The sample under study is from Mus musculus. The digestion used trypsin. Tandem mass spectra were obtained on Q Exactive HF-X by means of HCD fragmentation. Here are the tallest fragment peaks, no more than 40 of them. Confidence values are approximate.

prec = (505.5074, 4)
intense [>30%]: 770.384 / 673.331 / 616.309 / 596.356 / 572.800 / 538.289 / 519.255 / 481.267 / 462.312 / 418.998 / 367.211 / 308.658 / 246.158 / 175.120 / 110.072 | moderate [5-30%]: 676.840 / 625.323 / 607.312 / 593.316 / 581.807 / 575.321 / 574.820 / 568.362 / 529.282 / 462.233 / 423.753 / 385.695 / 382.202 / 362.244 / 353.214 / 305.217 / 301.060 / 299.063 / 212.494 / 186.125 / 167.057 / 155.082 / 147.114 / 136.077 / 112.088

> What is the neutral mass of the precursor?
Neutral mass = 4 × (m/z − 1.00728) = 2018.000 Da.

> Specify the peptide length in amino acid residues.
Its length is 17 residues.

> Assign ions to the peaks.
175.120 [y1], 246.158 [y2], 462.233 [y4], 519.255 [y5], 616.309 [y6], 308.658 [y6²⁺], 673.331 [y7], 770.384 [y8], 385.695 [y8²⁺], 596.356 [b3], 367.211 [b4²⁺], 423.753 [b5²⁺], 481.267 [b6²⁺], 538.289 [b7²⁺], 581.807 [b8²⁺], 625.323 [b9²⁺], 529.282 [b7-H2O²⁺], 572.800 [b8-H2O²⁺], 568.362 [a3], 155.082 [internal PG], 110.072 [Imm-H], 112.088 [Imm-R-NH3], 305.217 [whole tag]

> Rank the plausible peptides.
{"(tmtpro)-GPHHLDNSSPGPGSEAR": "confident, 99%"}

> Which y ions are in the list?
y1, y2, y4, y5, y6, y7 and y8.

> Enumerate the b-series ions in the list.
b3, b4, b5, b6, b7, b8 and b9.